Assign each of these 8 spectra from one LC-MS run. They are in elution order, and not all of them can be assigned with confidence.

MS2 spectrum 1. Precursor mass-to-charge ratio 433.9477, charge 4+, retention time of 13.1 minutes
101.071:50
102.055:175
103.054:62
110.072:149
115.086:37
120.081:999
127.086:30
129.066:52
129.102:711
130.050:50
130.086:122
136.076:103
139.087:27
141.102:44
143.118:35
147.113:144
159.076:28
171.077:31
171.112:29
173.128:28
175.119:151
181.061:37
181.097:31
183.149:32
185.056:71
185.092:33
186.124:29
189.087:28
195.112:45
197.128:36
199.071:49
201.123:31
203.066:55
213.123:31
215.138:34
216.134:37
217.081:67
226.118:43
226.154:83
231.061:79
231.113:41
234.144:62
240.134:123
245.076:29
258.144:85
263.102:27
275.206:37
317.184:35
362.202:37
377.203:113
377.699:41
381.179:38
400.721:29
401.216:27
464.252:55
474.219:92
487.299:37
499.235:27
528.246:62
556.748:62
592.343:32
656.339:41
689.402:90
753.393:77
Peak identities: y1 +K (147.113) | y2 +S (234.144) | y3 +M[Oxidation] (381.179) | y4 +F (528.246) | y5 +K (656.339) | y6 +P (753.393) | y6²⁺ (377.203) | y8²⁺ +DE (499.235) | y9²⁺ +D (556.748) | b2 +KE (258.144) | b4 +SE (474.219) | y1-H2O (129.102) | y1-NH3 (130.086) | y2-H2O (216.134) | y4-CH4SO (464.252) | y5-CH4SO (592.343) | b2-H2O (240.134) | a3 (317.184) | internal ES-CO (189.087) | internal ES-H2O (199.071) | internal DD-CO (203.066) | internal ES (217.081) | internal PK (226.154) | internal DD (231.061) | internal DE (245.076) | internal FD (263.102) | imm. E (102.055) | imm. F (120.081)
Candidates, best first: {"KESEFDDEPKFM[Oxidation]SK": "99%"}
Modifications: oxidation on M12
Molecular formula: C75H113N17O28S
Monoisotopic mass: 1731.7662 Da
Intensity explained: 67%
Protein: Thyroid hormone receptor-associated protein 3 (THRAP3, Q9Y2W1)
Observed mass: 1731.762 Da
Residues the ladder does not order: K1-E2, S3-E4, D7-E8

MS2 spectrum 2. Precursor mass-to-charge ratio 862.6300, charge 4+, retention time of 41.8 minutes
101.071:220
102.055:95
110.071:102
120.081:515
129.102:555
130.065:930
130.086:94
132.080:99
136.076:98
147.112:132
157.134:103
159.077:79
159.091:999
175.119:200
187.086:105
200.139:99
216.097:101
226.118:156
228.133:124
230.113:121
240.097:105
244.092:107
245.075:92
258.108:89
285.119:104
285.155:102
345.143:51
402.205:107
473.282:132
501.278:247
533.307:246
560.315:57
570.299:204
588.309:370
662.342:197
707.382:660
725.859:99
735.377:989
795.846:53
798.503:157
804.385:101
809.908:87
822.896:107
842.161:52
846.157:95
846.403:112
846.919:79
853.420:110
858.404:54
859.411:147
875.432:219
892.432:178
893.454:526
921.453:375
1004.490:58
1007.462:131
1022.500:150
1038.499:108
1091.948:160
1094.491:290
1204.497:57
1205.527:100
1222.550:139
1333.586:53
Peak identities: y1 +K (147.112) | y5 (533.307) | y6 +E (662.342) | y8 +TE (892.432) | y9 +D (1007.462) | y10 +S (1094.491) | y11 +Q (1222.550) | b4 (402.205) | b5 +V (501.278) | b6 +S (588.309) | b7 +F (735.377) | b8 +W (921.453) | b9 +T (1022.500) | y1-H2O (129.102) | y1-NH3 (130.086) | y11-NH3 (1205.527) | y12-NH3 (1333.586) | y14-NH3²⁺ (795.846) | b6-H2O (570.299) | b9-H2O (1004.490) | a5 (473.282) | a6 (560.315) | a7 (707.382) | a8 (893.454) | internal TG (159.077) | internal QS (216.097) | internal TQ (230.113) | internal EQ-H2O (240.097) | internal QD (244.092) | internal DE (245.075) | internal EQ (258.108) | imm. Q (101.071) | imm. E (102.055) | imm. F (120.081) | imm. W (159.091)
Candidates, best first: {"RSTGVSFWTQDSDENEQEQQSDTEEGSNKK isolated at M+1": "85%"}
Modifications: none
Molecular formula: C139H212N42O61
Monoisotopic mass: 3445.4778 Da
Intensity explained: 68%
Protein: Protein phosphatase 1 regulatory subunit 12A (PPP1R12A, O14974)
Observed mass: 3446.491 Da (M+1 peak)
Residues the ladder does not order: R1-G4, Q10-Q19, T23-E24, G26-K29

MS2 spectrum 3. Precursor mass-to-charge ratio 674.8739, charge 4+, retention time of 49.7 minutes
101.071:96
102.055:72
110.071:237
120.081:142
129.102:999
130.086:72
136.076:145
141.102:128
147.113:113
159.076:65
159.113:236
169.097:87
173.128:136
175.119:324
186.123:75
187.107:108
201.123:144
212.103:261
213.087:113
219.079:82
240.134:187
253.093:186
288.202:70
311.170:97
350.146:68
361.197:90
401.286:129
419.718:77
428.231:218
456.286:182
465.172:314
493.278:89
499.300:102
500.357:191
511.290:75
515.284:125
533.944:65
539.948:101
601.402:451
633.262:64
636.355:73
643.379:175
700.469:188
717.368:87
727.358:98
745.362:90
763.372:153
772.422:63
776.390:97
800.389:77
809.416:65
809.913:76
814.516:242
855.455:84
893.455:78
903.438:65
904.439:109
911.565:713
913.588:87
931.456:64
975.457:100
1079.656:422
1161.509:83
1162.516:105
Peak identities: y1 +R (175.119) | y2 +L (288.202) | y3 +L (401.286) | y4 +V (500.357) | y5 +T (601.402) | y6 +V (700.469) | y7 +N (814.516) | y8 +P (911.565) | y8²⁺ (456.286) | y10 +PA (1079.656) | y14²⁺ (772.422) | b2²⁺ +KK (129.102) | b4 +EE (515.284) | b5 +K (643.379) | b7 +PN[Deamidated] (855.455) | b7²⁺ (428.231) | b14²⁺ (809.416) | b14³⁺ (539.948) | b16²⁺ +PA (893.455) | b7-NH3²⁺ (419.718) | internal PA-CO (141.102) | internal PA (169.097) | internal VT-CO (173.128) | internal GK (186.123) | internal VT (201.123) | internal PN (212.103) | internal PN[Deamidated] (213.087) | internal DH (253.093) | internal PNV (311.170) | internal PDH (350.146) | internal PDHD (465.172) | internal PN[Deamidated]GKI (511.290) | internal PDHDPA (633.262) | imm. E (102.055) | imm. H (110.071) | b14²⁺ M+1 (809.913)
Candidates, best first: {"KKEEKPN[Deamidated]GKIPDHDPAPNVTVLLR": "99%"}
Modifications: deamidation on N7
Molecular formula: C119H198N34O37
Monoisotopic mass: 2695.4657 Da
Intensity explained: 71%
Protein: Ribosome-binding protein 1 (RRBP1, Q9P2E9)
Observed mass: 2695.466 Da
Residues the ladder does not order: P6-N7, G8-I10, P11-D14, P15-A16

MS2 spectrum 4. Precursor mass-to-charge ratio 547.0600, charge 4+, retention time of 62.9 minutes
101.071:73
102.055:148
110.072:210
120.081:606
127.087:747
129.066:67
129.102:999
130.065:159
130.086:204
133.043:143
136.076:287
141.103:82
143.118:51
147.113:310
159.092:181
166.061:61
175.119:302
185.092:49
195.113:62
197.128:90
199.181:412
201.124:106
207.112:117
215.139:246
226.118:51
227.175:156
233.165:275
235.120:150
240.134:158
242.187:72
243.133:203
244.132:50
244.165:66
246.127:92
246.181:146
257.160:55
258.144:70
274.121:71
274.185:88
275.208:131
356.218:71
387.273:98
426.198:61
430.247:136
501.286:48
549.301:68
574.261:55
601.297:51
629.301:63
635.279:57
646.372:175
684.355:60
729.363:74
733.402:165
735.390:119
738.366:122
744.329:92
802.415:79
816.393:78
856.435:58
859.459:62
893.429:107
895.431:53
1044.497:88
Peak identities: y1 +K (147.113) | y2 +K (275.208) | y12²⁺ (738.366) | y13²⁺ +K (802.415) | b2 +LL (227.175) | b3 +E (356.218) | y1-H2O (129.102) | y1-NH3 (130.086) | y12-H2O²⁺ (729.363) | a2 (199.181) | imm. E (102.055)
Candidates, best first: {"LLEILKEVENEKNDKDKK": "90%"}
Modifications: none
Molecular formula: C95H165N25O33
Monoisotopic mass: 2184.2002 Da
Intensity explained: 28%
Observed mass: 2184.211 Da
Residues the ladder does not order: E7-D16

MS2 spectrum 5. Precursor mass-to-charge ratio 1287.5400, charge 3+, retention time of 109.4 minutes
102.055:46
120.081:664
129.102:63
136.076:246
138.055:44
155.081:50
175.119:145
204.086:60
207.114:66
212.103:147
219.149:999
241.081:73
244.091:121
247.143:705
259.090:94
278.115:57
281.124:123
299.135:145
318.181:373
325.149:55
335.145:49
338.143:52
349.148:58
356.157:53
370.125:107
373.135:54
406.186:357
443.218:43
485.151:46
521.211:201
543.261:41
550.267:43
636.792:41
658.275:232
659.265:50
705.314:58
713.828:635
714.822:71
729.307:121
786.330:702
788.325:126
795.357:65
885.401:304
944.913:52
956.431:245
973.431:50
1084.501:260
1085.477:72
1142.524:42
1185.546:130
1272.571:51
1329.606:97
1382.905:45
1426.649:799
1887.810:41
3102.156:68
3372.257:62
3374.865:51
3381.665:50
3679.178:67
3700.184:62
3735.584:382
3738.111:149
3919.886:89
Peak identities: y1 +R (175.119) | y2 +C[Carbamidomethyl] (335.145) | y3 +A (406.186) | y4 +D (521.211) | y5 +H (658.275) | y6 +A (729.307) | y7 +G (786.330) | y8 +V (885.401) | y9 +A (956.431) | y11 +GA (1084.501) | y12 +T (1185.546) | y13 +S (1272.571) | y13²⁺ (636.792) | y14 +G (1329.606) | y15 +P (1426.649) | y15²⁺ (713.828) | y16²⁺ +Y (795.357) | y19²⁺ +PN[Deamidated]S (944.913) | y20²⁺ +G (973.431) | b2 +FV (247.143) | b3 +A (318.181) | y6-H2O²⁺ (356.157) | y15-NH3²⁺ (705.314) | a2 (219.149) | internal GP (155.081) | internal EE-H2O (241.081) | internal NE (244.091) | internal EE (259.090) | internal YN (278.115) | internal AYN (349.148) | internal NEE (373.135) | imm. E (102.055) | imm. F (120.081) | imm. Y (136.076)
Candidates, best first: {"FVAYNEEEEEEDC[Carbamidomethyl]SLAGPN[Deamidated]SYPGSTGAAVGAHDAC[Carbamidomethyl]R": "95%"}
Modifications: carbamidomethylation on C13, deamidation on N19 and carbamidomethylation on C35
Molecular formula: C160H234N44O64S2
Monoisotopic mass: 3859.5850 Da
Intensity explained: 77%
Protein: Afadin (AFDN, P55196)
Observed mass: 3859.598 Da
Residues the ladder does not order: F1-V2, Y4-A16, P18-S20, G26-A27

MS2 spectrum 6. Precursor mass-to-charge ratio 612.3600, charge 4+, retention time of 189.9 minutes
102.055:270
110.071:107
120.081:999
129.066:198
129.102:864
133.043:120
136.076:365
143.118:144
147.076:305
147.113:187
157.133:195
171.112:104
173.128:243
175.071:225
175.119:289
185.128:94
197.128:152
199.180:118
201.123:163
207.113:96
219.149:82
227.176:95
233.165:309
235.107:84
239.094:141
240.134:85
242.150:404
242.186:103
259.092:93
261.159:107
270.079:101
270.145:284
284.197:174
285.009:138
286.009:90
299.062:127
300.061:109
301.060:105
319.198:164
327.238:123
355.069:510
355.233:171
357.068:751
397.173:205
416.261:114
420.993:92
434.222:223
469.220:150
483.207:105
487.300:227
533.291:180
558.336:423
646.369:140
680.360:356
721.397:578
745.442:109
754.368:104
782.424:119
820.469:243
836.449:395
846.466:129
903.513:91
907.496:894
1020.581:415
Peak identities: y1 +R (175.119) | y3 +LQ (416.261) | y4 +A (487.300) | y5 +A (558.336) | y6 +Y (721.397) | y7 +V (820.469) | y8 +S (907.496) | y9 +L (1020.581) | y14²⁺ (782.424) | y15²⁺ +K (846.466) | b2 +SS (175.071) | b3-H2O (270.145) | a2 (147.076) | internal IAG (242.150) | internal GLL (284.197) | internal IAGL (355.233) | imm. E (102.055) | imm. Y (136.076)
Candidates, best first: {"SSIAGLLLKATNEKLSVYAALQR": "90%"}
Modifications: none
Molecular formula: C109H188N30O33
Monoisotopic mass: 2445.3955 Da
Intensity explained: 38%
Protein: Plectin (PLEC, Q15149)
Observed mass: 2445.411 Da
Residues the ladder does not order: I3-L8, A10-K14, L21-Q22

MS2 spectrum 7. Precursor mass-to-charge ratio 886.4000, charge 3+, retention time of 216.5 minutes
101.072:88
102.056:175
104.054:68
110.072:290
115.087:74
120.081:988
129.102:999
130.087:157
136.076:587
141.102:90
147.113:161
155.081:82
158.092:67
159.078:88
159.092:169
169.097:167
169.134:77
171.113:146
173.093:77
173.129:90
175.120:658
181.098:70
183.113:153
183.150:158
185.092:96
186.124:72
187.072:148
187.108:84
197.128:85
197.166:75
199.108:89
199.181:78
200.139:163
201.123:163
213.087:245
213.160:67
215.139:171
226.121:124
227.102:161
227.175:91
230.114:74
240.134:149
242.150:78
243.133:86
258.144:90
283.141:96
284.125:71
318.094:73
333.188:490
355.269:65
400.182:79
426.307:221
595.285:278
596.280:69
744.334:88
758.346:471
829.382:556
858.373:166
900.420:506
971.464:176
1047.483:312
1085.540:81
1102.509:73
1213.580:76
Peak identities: y1 +R (175.120) | y3 +SA (333.188) | y5 +FD (595.285) | y6 +Y (758.346) | y7 +A (829.382) | y8 +A (900.420) | y9 +F (1047.483) | b3 +KLL (355.269) | b4 +A (426.307) | y1-NH3 (158.092) | b3-H2O²⁺ (169.134) | internal AP-CO (141.102) | internal SA (159.078) | internal AP (169.097) | internal PD-CO (185.092) | internal LL-CO (199.181) | internal PD (213.087) | internal LL (227.175) | internal APD (284.125) | internal SDD (318.094) | imm. E (102.056) | imm. M (104.054) | imm. F (120.081) | imm. Y (136.076)
Candidates, best first: {"KLLAPDMFTESDDM[Oxidation]FAAYFDSAR": "50%", "KLLAPDM[Oxidation]FTESDDMFAAYFDSAR": "40%"}
Same sequence; the site is what is uncertain.
Protein: Serine/threonine-protein kinase PRP4 homolog (PRP4K, Q13523)
Observed mass: 2656.178 Da

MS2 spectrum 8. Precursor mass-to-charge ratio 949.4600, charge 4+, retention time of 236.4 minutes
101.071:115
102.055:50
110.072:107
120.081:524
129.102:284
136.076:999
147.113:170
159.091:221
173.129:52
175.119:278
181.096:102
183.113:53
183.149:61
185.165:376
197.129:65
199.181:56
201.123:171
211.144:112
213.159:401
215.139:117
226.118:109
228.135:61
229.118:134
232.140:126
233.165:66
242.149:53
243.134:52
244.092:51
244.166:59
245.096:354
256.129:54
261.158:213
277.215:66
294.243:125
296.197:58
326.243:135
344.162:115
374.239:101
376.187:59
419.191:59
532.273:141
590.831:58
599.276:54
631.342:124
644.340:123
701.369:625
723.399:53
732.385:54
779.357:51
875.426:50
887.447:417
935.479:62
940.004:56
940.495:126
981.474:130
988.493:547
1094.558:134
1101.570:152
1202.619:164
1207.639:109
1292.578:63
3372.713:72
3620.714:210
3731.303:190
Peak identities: y1 +R (175.119) | y2 +G (232.140) | y6 (644.340) | y7 +G (701.369) | y8 +W (887.447) | y9 +T (988.493) | y10 +I (1101.570) | y11 +T (1202.619) | b33 (3620.714) | b2-H2O²⁺ (120.081) | b12-NH3 (1292.578) | a1 (101.071) | internal VT-CO (173.129) | internal VT-H2O (183.113) | internal IV-CO (185.165) | internal VP (197.129) | internal VT (201.123) | internal IV (213.159) | internal TI (215.139) | internal NI (228.135) | internal DL (229.118) | internal PGT (256.129) | internal PGTY (419.191) | internal PGTYI (532.273) | internal PGTYIV (631.342) | imm. E (102.055) | imm. Y (136.076) | imm. W (159.091)
Candidates, best first: {"QKDLGDGVYGFEYYPMVPGTYIVTITWGGQNIGR": "60%"}
Observed mass: 3793.811 Da

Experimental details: Organism(s): Homo sapiens. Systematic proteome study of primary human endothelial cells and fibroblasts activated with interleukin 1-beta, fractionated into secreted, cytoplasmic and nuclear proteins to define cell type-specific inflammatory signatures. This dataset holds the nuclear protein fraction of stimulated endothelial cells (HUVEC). Sample details: strain: HUVEC (primary human umbilical vein endothelial cells); material: endothelial cells; treatment: interleukin 1-beta; extract: nuclear protein fraction; method: label-free DDA, Q Exactive. Protease used: trypsin. The spectra were recorded with HCD fragmentation.